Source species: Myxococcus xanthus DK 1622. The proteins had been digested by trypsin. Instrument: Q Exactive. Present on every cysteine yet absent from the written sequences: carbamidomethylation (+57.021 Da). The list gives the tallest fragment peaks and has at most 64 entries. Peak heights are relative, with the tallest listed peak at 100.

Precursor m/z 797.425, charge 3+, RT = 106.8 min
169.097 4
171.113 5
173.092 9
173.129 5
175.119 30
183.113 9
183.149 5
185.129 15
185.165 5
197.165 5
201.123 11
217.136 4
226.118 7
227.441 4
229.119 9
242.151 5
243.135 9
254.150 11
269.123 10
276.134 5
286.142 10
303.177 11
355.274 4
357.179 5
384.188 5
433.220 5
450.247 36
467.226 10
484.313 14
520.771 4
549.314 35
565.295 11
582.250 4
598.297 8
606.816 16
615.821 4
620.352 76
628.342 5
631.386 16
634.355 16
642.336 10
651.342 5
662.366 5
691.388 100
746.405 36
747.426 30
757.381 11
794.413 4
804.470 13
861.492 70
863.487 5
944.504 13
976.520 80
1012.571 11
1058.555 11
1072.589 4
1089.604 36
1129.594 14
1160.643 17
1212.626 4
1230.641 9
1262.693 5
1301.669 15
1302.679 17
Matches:
  KILEFDPTNATALDGLAAVFQR	0.99
Formula: C108H172N28O33; Explained intensity: 81%; From protein: Adventurous gliding motility protein AgmK (agmK, Q1D2V1); Residues: 2624-2645; Organism: Myxococcus xanthus; Measured neutral mass: 2389.253 Da; Order taken from the database: K1-L3, P7-T8
Identified fragments:
* 171.113 = internal-GL
* 173.092 = internal-AT
* 175.119 = y1
* 185.129 = internal-AL
* 201.123 = internal-LD-CO
* 229.119 = internal-LD
* 242.151 = internal-GLA
* 243.135 = internal-LE
* 276.134 = internal-FQ
* 286.142 = internal-LDG
* 303.177 = y2
* 355.274 = b3
* 357.179 = internal-ALDG
* 384.188 = internal-PTNA
* 433.220 = y3-NH3
* 450.247 = y3
* 484.313 = b4
* 520.771 = b9-H2O(2+)
* 549.314 = y4
* 565.295 = b10(2+)
* 606.816 = b11-H2O(2+)
* 615.821 = b11(2+)
* 620.352 = y5
* 631.386 = b5
* 642.336 = b12-H2O(2+)
* 651.342 = b12(2+)
* 691.388 = y6
* 746.405 = b6
* 804.470 = y7
* 861.492 = y8
* 944.504 = b8
* 976.520 = y9
* 1058.555 = b9
* 1072.589 = y10-NH3
* 1089.604 = y10
* 1129.594 = b10
* 1160.643 = y11
* 1212.626 = b11-H2O
* 1230.641 = b11
* 1301.669 = b12
* 1302.679 = b12 iso1